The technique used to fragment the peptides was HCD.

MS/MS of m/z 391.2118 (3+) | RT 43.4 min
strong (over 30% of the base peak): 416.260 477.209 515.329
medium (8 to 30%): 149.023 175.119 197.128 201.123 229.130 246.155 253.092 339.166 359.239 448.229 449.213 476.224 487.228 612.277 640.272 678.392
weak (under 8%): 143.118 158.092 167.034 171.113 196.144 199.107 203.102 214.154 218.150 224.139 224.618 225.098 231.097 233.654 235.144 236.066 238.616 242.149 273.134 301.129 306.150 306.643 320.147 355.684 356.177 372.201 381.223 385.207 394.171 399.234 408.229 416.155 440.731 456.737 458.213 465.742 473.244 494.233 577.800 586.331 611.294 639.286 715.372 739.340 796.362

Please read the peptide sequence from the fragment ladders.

The precursor is at m/z 391.2118, its charge is 3+, and its neutral mass is 1170.614 Da.

We read the y series from the C-terminus, starting from water plus a proton (19.018):
y1 175.119: +156.101 = R
y2 246.155: +71.036 = A
y3 359.239: +113.084 = L/I
y4 416.260: +57.021 = G
y5 515.329: +99.069 = V
y6 678.392: +163.063 = Y
Whole peptide (MH+) minus the last y ion: 493.23 = residues not identified by this step

The b ladder begins at 1.007 (a proton) and is read from the N-terminus:
b2 242.149: +241.142 = a mass that would fit L/I + Q
b4 494.233: +252.084 = a mass that would fit D + H

Sequence with mass gaps: [241.142][252.084]YVGLAR. Any L could be I.

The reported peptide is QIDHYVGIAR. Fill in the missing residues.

241.142 Da is QI, whose residues add up to 241.143.
252.084 Da is DH, whose residues add up to 252.086.
Total: 1170.615 Da calculated, 1170.614 Da from the precursor.

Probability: 99%
Annotated peaks:
143.118  int. GI-CO
158.092  y1-NH3
171.113  int. GI
175.119  y1
214.154  a2
224.139  b2-H2O
225.098  int. DH-CO
229.130  y2-NH3
238.616  b4-H2O^2
242.149  b2
246.155  y2
253.092  int. DH
273.134  int. HY-CO
301.129  int. HY
320.147  b5-H2O^2
339.166  b3-H2O
359.239  y3
385.207  prec-H2O^3
399.234  y4-NH3
408.229  y7^2
416.155  int. DHY
416.260  y4
456.737  y8-H2O^2
465.742  y8^2
476.224  b4-H2O
477.209  b4-NH3
494.233  b4
515.329  y5
639.286  b5-H2O
640.272  b5-NH3
678.392  y6
739.340  b6-NH3
796.362  b7-NH3